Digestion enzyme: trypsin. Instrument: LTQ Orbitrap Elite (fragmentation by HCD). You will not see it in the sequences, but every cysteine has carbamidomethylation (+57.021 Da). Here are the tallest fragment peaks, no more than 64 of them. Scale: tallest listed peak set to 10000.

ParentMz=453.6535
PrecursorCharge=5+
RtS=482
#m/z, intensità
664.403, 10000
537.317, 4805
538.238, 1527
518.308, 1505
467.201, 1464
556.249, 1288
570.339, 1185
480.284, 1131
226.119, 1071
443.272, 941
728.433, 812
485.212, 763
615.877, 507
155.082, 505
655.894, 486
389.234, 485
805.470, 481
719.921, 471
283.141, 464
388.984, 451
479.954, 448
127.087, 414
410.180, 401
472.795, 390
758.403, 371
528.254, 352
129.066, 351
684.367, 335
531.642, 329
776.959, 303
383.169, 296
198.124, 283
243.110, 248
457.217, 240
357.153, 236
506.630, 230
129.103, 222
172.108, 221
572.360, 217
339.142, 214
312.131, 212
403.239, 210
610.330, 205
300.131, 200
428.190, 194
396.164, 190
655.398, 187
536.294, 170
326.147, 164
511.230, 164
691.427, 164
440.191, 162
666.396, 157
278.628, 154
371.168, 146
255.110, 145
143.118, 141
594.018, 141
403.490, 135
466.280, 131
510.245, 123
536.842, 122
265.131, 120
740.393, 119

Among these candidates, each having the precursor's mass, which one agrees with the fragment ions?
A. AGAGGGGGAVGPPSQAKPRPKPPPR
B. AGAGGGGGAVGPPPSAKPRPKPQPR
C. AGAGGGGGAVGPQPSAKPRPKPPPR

C (AGAGGGGGAVGPQPSAKPRPKPPPR). b and y ions matched in the spectrum: 17 for A, 12 for B and 20 for C.

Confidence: very strong, 99%
Matched peaks: y12(2+) 664.403 | y15(3+) 537.317 | b9-H2O 538.238 | y14(3+) 518.308 | b8-H2O 467.201 | b9 556.249 | y16(3+) 570.339 | int(PQ) 226.119 | y12(3+) 443.272 | y13(2+) 728.433 | b8 485.212 | y11(2+) 615.877 | int(GP) 155.082 | y12-NH3(2+) 655.894 | y15(2+) 805.470 | y13-NH3(2+) 719.921 | int(GPQ) 283.141 | int(GP-CO) 127.087 | b7-H2O 410.180 | y8(2+) 472.795 | a9 528.254 | b2 129.066 | y14(2+) 776.959 | int(PQ-CO) 198.124 | int(GAGG) 243.110 | a8 457.217 | a3 172.108 | y10(2+) 572.360 | b7 428.190 | y12-H2O(2+) 655.398 | y6 691.427 | b6 371.168 | y17(3+) 594.018 | y4 466.280 | y9(2+) 536.842